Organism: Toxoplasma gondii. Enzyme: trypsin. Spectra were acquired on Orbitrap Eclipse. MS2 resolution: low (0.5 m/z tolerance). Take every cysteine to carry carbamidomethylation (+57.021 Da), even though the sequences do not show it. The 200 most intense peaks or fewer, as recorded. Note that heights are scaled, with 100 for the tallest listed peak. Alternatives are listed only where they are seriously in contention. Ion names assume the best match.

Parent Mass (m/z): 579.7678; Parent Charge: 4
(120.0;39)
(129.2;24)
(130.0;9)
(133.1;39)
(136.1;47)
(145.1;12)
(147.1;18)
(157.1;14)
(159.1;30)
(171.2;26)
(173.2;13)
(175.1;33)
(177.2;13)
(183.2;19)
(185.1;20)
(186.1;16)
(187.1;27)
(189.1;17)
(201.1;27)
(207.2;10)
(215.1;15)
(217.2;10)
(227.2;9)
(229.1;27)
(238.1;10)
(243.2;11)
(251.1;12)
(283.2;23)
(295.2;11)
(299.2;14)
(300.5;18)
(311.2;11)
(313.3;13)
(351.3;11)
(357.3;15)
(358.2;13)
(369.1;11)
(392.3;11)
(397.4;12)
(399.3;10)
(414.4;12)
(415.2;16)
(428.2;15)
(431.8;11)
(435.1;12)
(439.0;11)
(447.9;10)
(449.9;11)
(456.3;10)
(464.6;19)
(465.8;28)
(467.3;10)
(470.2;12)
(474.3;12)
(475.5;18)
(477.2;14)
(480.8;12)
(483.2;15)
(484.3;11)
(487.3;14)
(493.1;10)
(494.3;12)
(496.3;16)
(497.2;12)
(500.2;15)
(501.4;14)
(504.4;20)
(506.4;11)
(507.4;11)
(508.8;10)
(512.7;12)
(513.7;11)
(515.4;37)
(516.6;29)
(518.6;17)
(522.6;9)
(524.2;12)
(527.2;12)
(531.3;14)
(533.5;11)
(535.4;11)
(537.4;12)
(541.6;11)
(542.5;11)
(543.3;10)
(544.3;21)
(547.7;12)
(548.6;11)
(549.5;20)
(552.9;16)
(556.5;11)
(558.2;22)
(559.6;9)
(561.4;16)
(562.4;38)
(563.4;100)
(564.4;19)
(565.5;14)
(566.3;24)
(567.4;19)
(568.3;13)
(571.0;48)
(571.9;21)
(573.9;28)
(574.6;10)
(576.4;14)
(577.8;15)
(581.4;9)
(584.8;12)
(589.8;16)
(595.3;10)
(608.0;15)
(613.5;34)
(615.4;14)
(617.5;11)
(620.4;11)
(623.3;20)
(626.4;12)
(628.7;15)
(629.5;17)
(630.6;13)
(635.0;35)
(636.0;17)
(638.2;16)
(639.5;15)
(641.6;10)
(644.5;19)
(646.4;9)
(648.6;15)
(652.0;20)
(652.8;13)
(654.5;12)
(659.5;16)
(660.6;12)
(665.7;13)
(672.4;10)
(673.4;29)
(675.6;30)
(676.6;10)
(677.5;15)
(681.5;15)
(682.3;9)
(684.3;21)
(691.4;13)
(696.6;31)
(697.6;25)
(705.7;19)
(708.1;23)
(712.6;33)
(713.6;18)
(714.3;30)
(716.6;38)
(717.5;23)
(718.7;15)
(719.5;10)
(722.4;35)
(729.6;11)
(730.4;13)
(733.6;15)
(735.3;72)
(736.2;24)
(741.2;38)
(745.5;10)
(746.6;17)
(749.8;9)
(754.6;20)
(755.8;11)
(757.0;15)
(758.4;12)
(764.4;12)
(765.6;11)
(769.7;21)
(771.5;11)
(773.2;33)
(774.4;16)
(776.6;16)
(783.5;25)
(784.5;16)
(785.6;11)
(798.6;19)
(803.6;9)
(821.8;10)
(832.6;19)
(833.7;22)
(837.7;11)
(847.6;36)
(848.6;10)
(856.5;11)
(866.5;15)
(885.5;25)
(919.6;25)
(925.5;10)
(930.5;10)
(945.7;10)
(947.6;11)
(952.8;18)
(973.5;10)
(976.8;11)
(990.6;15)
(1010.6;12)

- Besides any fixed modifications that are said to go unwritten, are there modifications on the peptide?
  Yes, the following: oxidation on M15 and oxidation on M18.

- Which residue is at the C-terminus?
  R, arginine.

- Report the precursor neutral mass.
  The expression (m/z − 1.00728) × 4 evaluates to 2315.042 Da.

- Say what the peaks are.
  175.1: y1 +R, 712.6: y5, 783.5: y6 +A, 930.5: y7 +M[+15.9949], 515.4: y8^2 +V, 716.6: y12^2, 773.2: y13^2 +L, 635.0: y17^3, 696.6: y19^3 +AD, 735.3: y20^3 +D, 229.1: b2 +ID, 415.2: b4 +AD, 120.0: imm(F), 713.6: y5 iso1

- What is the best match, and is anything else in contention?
  IDADGDGKLSEADVM[+15.9949]AFM[+15.9949]KDR, 99%